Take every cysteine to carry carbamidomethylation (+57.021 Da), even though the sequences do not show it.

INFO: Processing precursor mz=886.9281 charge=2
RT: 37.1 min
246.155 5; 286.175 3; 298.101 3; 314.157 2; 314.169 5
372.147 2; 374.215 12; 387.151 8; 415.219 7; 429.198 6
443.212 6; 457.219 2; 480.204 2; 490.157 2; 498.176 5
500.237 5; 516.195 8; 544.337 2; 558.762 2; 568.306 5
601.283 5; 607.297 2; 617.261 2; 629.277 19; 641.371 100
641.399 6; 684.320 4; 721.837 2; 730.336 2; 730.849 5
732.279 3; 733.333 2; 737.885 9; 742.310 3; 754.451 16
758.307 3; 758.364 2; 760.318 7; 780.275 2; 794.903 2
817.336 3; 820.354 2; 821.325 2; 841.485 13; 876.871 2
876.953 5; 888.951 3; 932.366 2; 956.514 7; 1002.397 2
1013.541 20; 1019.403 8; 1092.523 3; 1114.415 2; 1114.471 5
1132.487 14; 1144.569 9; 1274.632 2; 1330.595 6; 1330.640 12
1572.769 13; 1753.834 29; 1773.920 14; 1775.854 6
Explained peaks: y2 = 246.155 | y3 = 374.215 | y6 = 641.371 | y7 = 754.451 | y8 = 841.485 | y9 = 956.514 | y10 = 1013.541 | y11 = 1144.569 | y13 = 1330.640 | y14++ = 730.336 | y15 = 1572.769 | b3 = 314.169 | b4 = 443.212 | b5 = 500.237 | b6 = 629.277 | b7 = 760.318 | b8 = 817.336 | b9 = 932.366 | b10 = 1019.403 | b11 = 1132.487 | y14-NH3++ = 721.837 | b7-H2O = 742.310 | b11-H2O = 1114.471 | a3 = 286.175 | a4 = 415.219 | a6 = 601.283 | internal-EIEG = 429.198
Assignment: AEIEGEMGDSLPGLQAR (confidence 99%)
Modifications: none; Theoretical neutral mass: 1771.8411 Da; Error: +0.3 ppm; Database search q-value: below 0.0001; Protein: Protein RecA (recA, B8H3I7); Order not shown by the fragments: A1-E2, P12-L14, A16-R17

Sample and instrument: Sample organism: Caulobacter vibrioides NA1000. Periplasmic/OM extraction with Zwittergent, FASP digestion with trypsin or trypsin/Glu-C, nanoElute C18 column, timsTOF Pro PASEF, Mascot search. Recorded for this sample: strain: NA1000; medium: PYE. Cleaved with trypsin. MS instrument: timsTOF Pro.